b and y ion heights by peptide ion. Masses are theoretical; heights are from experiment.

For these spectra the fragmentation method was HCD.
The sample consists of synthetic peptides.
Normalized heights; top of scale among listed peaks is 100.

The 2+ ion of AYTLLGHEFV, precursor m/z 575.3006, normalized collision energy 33
118.086	29	y1
235.108	100	b2
265.155	23	y2
336.155	59	b3
394.197	5	y3
449.239	6	b4
531.256	43	y4
588.278	55	y5
701.362	71	y6
756.404	6	b7
814.446	44	y7
885.446	21	b8
915.493	69	y8
1032.515	7	b9

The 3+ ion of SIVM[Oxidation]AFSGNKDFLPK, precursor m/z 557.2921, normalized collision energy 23
147.113	1	y1
201.123	24	b2
244.166	5	y2
300.192	4	b3
357.250	1	y3
374.224	1	y6(2+)
431.245	1	y7(2+)
447.227	1	b4
459.756	1	y8(2+)
503.272	1	y9(2+)
504.318	2	y4
518.264	1	b5
576.806	3	y10(2+)
583.779	1	b11(2+)
612.325	9	y11(2+)
657.313	1	b12(2+)
665.333	1	b6
685.842	24	y12(2+)
735.376	100	y13(2+)
752.365	1	b7
762.382	1	b14(2+)
791.919	1	y14(2+)
918.504	1	y8
1005.536	1	y9
1152.605	1	y10
1223.642	1	y11

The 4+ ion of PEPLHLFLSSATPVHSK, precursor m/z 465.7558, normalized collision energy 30
147.113	7	y1
227.103	28	b2
234.145	8	y2
284.166	43	y5(2+)
287.653	11	b5(2+)
334.690	6	y6(2+)
344.195	15	b6(2+)
371.204	32	y3
417.729	25	b7(2+)
437.239	6	b4
470.272	14	y4
474.271	20	b8(2+)
475.261	5	y13(3+)
517.787	12	b9(2+)
561.303	12	b10(2+)
567.325	100	y5
574.298	12	b5
588.321	7	y16(3+)
668.373	11	y6
687.382	9	b6
739.410	4	y7
834.451	8	b7
913.474	4	y9
947.535	4	b8

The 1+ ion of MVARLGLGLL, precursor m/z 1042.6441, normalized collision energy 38
231.116	100	b2
302.153	27	b3
458.254	62	b4
628.360	12	b6
798.465	19	b8
911.549	14	b9

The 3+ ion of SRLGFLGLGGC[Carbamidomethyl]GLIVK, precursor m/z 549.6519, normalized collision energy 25
147.113	13	y1
246.181	9	y2
337.703	3	b6(2+)
345.204	12	y6(2+)
366.214	11	b7(2+)
373.715	3	y7(2+)
402.226	18	y8(2+)
414.246	3	b4
422.756	4	b8(2+)
458.768	15	y9(2+)
487.279	9	y10(2+)
529.371	14	y5
561.314	10	b5
644.845	4	b13(2+)
674.398	20	b6
689.401	11	y6
731.420	89	b7
746.423	23	y7
803.444	100	y8
844.504	18	b8
973.550	9	y10

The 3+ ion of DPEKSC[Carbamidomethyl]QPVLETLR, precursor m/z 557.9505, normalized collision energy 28
175.119	3	y1
213.087	5	b2
288.203	2	y2
316.192	4	y5(2+)
342.130	5	b3
359.147	3	b6(2+)
365.727	1	y6(2+)
389.251	11	y3
414.253	31	y7(2+)
423.177	19	b7(2+)
470.225	3	b4
471.703	18	b8(2+)
518.293	30	y4
521.237	9	b9(2+)
558.298	13	y9(2+)
577.779	1	b10(2+)
631.377	100	y5
642.300	1	b11(2+)
665.861	4	y11(2+)
717.287	5	b6
730.446	13	y6
778.909	1	y13(2+)
827.499	52	y7
845.346	32	b7
955.557	1	y8
1041.467	3	b9
1202.620	1	y10

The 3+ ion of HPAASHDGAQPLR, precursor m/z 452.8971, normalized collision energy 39
175.119	77	y1
235.119	38	b2
385.256	41	y3
447.233	31	y8(2+)
464.225	34	b5
490.749	18	y9(2+)
513.314	17	y4
641.373	100	y6
756.400	60	y7
893.459	20	y8
980.491	15	y9

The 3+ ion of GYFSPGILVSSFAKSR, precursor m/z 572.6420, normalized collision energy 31
175.119	3	y1
221.092	20	b2
262.151	3	y2
304.679	1	y5(2+)
348.195	1	y6(2+)
368.160	8	b3
390.246	3	y3
391.711	3	y7(2+)
441.246	3	y8(2+)
455.193	4	b4
461.283	6	y4
497.788	10	y9(2+)
554.330	6	y10(2+)
582.840	12	y11(2+)
608.352	6	y5
631.367	100	y12(2+)
674.883	36	y13(2+)
695.383	12	y6
722.351	1	b7
748.417	14	y14(2+)
782.416	44	y7
881.484	32	y8
994.568	30	y9
1107.652	2	y10
1164.674	5	y11
1261.726	3	y12

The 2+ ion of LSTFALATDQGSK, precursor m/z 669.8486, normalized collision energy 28
147.113	25	y1
201.123	28	b2
291.166	10	y3
419.225	14	y4
519.267	10	y10(2+)
520.277	26	b5
534.252	19	y5
569.791	7	y11(2+)
633.361	14	b6
635.299	48	y6
706.337	100	y7
819.421	78	y8
890.458	94	y9
920.472	15	b9
1037.526	33	y10
1138.574	18	y11
1225.606	11	y12

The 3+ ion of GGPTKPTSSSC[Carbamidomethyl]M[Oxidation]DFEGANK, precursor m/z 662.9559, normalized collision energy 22
115.050	8	b2
147.113	24	y1
212.103	12	b3
261.156	48	y2
313.151	78	b4
332.193	11	y3
389.214	76	y4
407.209	11	b9(2+)
441.246	26	b5
450.725	10	b10(2+)
464.197	36	y8(2+)
518.257	61	y5
530.740	14	b11(2+)
544.213	100	y9(2+)
587.729	52	y10(2+)
604.258	29	b12(2+)
661.771	43	b13(2+)
665.325	63	y6
726.378	29	b8
773.811	31	y14(2+)
780.352	83	y7
799.827	20	b15(2+)
813.410	43	b9
828.337	10	b16(2+)
863.856	14	b17(2+)
888.382	13	y16(2+)
900.442	42	b10
927.388	72	y8
936.909	14	y17(2+)
1060.473	11	b11
1087.418	18	y9

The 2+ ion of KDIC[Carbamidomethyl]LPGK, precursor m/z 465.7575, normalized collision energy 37
147.113	16	y1
204.134	26	y2
244.129	7	b2
259.126	1	b4(2+)
301.187	100	y3
357.213	7	b3
414.271	10	y4
517.244	8	b4
574.302	7	y5
630.328	6	b5
687.386	6	y6
727.381	1	b6
784.402	1	b7
802.413	10	y7